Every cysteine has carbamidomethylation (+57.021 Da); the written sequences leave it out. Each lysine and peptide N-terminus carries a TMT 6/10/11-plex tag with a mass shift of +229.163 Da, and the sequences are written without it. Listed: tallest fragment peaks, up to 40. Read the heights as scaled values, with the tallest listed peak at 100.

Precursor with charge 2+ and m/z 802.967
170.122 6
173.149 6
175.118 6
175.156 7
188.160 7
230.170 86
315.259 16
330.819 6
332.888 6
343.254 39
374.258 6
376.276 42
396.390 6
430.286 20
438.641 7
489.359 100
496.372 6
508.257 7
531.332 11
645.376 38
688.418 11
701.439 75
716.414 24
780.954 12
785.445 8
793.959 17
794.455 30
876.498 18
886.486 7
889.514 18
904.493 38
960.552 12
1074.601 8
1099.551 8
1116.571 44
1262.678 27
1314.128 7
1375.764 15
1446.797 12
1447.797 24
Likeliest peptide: LSTNASTPDLK, probability 0.99
PTMs: only the fixed ones; Monoisotopic mass: 1603.9187 Da; Explained intensity: 82%; Cleavages seen: 8 of 10; Neutral mass: 1603.919 Da; Residues the ladder does not order: S6-T7, P8-D9
Fragment ions: 376.276 y1 +K; 489.359 y2 +L; 701.439 y4 +PD; 889.514 y6 +ST; 960.552 y7 +A; 1074.601 y8 +N; 1262.678 y10 +ST; 343.254 b1 +L; 430.286 b2 +S; 531.332 b3 +T; 645.376 b4 +N; 716.414 b5 +A; 904.493 b7 +ST; 1116.571 b9 +PD; 886.486 b7-H2O; 1099.551 b9-NH3; 315.259 a1; 688.418 a5; 876.498 a7; 793.959 precursor-H2O 2+; 794.455 precursor-NH3 2+; 230.170 whole tag

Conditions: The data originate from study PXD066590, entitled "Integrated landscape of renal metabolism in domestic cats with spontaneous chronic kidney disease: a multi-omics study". Species sampled: Felis catus. Proteins were subjected to digestion with trypsin. Measured on Orbitrap Fusion Lumos.